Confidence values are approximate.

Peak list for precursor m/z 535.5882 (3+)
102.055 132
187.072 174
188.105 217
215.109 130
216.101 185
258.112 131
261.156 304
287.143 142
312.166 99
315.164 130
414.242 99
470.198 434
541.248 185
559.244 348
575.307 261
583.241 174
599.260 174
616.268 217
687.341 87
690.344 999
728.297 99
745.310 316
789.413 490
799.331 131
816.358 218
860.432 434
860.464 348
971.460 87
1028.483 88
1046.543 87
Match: (+57.02)-SAASNAGEAVDNSINK
Posterior probability: 75%
Precursor neutral mass: 1603.743 Da
Peak annotations: 102.06 (imm(E)), 187.07 (int GE), 188.11 (a2), 216.10 (b2), 261.16 (y2), 315.16 (int NSI), 470.20 (b5-H2O), 559.24 (b6), 575.31 (y5), 616.27 (b7), 690.34 (y6), 728.30 (b8-NH3), 745.31 (b8), 789.41 (y7), 799.33 (b9-NH3), 816.36 (b9), 860.43 (y8), 1028.48 (y10-H2O)

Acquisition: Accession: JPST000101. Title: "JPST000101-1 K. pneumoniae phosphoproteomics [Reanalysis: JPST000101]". The sample was taken from Klebsiella pneumoniae. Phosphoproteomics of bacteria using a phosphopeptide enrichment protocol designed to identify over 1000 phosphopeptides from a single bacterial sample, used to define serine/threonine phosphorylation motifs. Recorded for this sample: extract: phosphopeptide enrichment. The protein sample was treated with trypsin for digestion. MS used: TripleTOF 5600.